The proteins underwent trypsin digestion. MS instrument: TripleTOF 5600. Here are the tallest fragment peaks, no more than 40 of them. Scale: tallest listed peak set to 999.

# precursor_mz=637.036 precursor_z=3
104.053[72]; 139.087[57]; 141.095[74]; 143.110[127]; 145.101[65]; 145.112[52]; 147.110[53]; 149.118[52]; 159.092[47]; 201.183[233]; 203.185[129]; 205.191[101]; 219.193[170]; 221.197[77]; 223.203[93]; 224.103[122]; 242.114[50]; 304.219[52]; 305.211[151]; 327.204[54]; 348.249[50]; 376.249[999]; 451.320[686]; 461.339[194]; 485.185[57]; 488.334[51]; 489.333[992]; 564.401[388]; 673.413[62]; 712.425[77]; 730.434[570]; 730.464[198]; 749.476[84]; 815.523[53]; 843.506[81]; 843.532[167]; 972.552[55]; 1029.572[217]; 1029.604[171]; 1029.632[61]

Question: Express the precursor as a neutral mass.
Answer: Mass (neutral) 1908.086 Da, computed as (m/z − 1.00728) × 3.

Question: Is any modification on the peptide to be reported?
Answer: Modified: yes (an iTRAQ 8-plex tag on the N-terminus and an iTRAQ 8-plex tag on K13).

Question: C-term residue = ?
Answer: Lysine, symbol K.

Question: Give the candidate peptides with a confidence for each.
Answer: [iTRAQ8plex]-ALPSGIEGMNALK[iTRAQ8plex] - 0.99

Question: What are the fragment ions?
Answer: 104.053 [imm(M)] | 224.103 [int(PSG-H2O)] | 242.114 [int(PSG)] | 305.211 [cleaved tag] | 348.249 [a1] | 376.249 [b1] | 451.320 [y1] | 461.339 [a2] | 489.333 [b2] | 564.401 [y2] | 673.413 [b4] | 712.425 [b5-H2O] | 730.434 [b5] | 749.476 [y4] | 815.523 [a6] | 843.532 [b6] | 972.552 [b7] | 1029.604 [b8]

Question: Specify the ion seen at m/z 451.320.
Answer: The ion observed at m/z 451.320 is y1. It represents the last residue (K), charge 1+.

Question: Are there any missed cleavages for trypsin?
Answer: None.

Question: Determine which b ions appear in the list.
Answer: b1, b2, b4, b5, b6, b7 and b8.